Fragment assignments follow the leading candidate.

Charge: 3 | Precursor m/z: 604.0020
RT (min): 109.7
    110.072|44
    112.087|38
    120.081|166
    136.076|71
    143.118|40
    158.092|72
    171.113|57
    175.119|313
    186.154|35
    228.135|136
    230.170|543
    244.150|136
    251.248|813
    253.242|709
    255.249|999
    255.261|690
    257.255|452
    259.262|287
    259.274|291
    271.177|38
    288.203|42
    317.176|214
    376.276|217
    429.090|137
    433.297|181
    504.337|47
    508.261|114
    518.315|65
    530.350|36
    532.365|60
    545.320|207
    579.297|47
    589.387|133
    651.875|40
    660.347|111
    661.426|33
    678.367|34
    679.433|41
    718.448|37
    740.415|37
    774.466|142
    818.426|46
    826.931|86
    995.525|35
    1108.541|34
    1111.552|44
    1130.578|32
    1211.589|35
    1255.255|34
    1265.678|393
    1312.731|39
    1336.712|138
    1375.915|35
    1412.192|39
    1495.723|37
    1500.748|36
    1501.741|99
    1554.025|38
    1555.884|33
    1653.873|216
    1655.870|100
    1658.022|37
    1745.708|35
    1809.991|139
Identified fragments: {"R-NH3 immonium": 112.09, "Y immonium": 136.08, "y1-NH3+": 158.09, "y1+": 175.12, "tag ion": 230.17, "y2-NH3+": 271.18, "y2+": 288.20, "b2+": 508.26, "b5++": 518.32, "y4+": 545.32, "b3+": 579.30, "y9++": 651.88, "y5+": 660.35, "b4+": 678.37, "b7+": 1265.68, "b8+": 1336.71, "parent+": 1809.99}
Proposed sequence: (+229.16)-YDAVK(+229.16)DDAWLR (prob. 99%)
Molecular formula: C77[13C]8H130N18[15N]2O23
Precursor error: +0.8 ppm
Neutral mass: 1808.984 Da
Termini: one end was not made by the enzyme
Residues whose order the peaks leave open: Y1-D2

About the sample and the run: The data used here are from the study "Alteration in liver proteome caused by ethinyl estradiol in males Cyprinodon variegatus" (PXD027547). The sample analysed here came from Cyprinodon variegatus. The sample: run type: fraction series; material: liver; sex: male; TMT mix: 5 ethinyl estradiol 100 ng/L pools and 5 solvent control (DMSO) pools; time: 7 days exposure. Proteins were digested with trypsin. Mass spectrometer used: LTQ Orbitrap Elite.